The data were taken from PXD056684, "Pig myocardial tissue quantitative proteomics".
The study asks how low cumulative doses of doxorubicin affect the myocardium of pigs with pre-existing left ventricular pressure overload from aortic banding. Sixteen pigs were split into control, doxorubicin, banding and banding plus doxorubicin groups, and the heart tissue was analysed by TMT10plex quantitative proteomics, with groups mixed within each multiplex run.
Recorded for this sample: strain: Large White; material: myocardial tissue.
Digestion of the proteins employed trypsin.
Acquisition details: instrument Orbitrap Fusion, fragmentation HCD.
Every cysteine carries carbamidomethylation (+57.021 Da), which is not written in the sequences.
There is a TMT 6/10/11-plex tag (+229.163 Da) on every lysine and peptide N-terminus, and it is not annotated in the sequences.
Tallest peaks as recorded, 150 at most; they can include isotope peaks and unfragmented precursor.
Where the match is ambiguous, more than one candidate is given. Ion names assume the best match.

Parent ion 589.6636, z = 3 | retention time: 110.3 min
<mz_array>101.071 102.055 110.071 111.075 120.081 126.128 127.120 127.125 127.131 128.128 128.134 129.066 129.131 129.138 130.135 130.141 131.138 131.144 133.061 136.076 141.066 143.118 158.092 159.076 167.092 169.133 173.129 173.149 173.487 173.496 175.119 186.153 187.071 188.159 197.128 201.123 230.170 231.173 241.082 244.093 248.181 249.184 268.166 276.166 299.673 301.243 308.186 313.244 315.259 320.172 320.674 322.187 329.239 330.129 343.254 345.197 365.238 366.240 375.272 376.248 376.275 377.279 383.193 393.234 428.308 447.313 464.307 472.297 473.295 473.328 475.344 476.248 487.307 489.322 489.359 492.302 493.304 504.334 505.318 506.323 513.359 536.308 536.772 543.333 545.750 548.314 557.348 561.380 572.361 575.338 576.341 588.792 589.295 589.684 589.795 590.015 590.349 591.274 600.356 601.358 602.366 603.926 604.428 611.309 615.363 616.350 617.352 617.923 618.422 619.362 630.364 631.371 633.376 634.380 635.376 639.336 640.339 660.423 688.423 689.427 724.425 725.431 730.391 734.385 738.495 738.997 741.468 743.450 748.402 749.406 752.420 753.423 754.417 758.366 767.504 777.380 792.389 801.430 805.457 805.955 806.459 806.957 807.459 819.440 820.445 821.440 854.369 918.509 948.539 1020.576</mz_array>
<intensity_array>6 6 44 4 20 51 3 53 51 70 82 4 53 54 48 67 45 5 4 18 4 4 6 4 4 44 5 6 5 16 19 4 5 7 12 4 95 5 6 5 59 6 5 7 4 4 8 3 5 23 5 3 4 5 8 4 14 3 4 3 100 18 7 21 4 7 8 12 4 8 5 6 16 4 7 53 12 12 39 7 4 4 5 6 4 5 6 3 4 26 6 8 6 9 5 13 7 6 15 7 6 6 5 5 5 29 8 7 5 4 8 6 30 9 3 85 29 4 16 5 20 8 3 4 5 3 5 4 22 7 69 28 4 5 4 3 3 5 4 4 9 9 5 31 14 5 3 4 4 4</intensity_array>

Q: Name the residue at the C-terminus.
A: K = lysine.

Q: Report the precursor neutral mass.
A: It comes to 1765.969 Da, via (m/z − 1.00728) × 3.

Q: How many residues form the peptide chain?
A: The peptide has 11 residues.

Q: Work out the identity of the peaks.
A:
| m/z | ion |
|---|---|
| 101.071 | immonium Q |
| 102.055 | immonium E |
| 126.128 | reporter ion |
| 127.120 | reporter ion |
| 127.125 | reporter ion |
| 127.131 | reporter ion |
| 128.128 | reporter ion |
| 128.134 | reporter ion |
| 129.131 | reporter ion |
| 129.138 | reporter ion |
| 130.135 | reporter ion |
| 130.141 | reporter ion |
| 131.138 | reporter ion |
| 131.144 | reporter ion |
| 136.076 | immonium Y |
| 159.076 | internal AD-CO |
| 169.133 | internal PV-CO |
| 187.071 | internal AD |
| 197.128 | internal PV |
| 230.170 | whole tag |
| 231.173 | whole tag 13C |
| 244.093 | internal DQ |
| 268.166 | internal PVA |
| 308.186 | y3-H2O 2+ |
| 365.238 | a1 |
| 366.240 | a1 13C |
| 376.275 | y1 |
| 377.279 | y1 13C |
| 383.193 | internal PVAD |
| 393.234 | b1 |
| 464.307 | a2 |
| 487.307 | y2-H2O |
| 492.302 | b2 |
| 493.304 | b2 13C |
| 505.318 | y2 |
| 506.323 | y2 13C |
| 575.338 | b3-CH4SO |
| 576.341 | b3-CH4SO 13C |
| 615.363 | y3-H2O |
| 616.350 | y3-NH3 |
| 617.352 | y3-NH3 13C |
| 633.376 | y3 |
| 634.380 | y3 13C |
| 639.336 | b3 |
| 640.339 | b3 13C |
| 688.423 | b4-CH4SO |
| 689.427 | b4-CH4SO 13C |
| 724.425 | a4 |
| 725.431 | a4 13C |
| 730.391 | y4-H2O |
| 748.402 | y4 |
| 749.406 | y4 13C |
| 752.420 | b4 |
| 753.423 | b4 13C |
| 801.430 | y5-H2O |
| 819.440 | y5 |
| 820.445 | y5 13C |
| 918.509 | y6 |
| 948.539 | b6 |

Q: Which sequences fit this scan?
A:
#1 YVM[Oxidation]LPVADQEK - 99%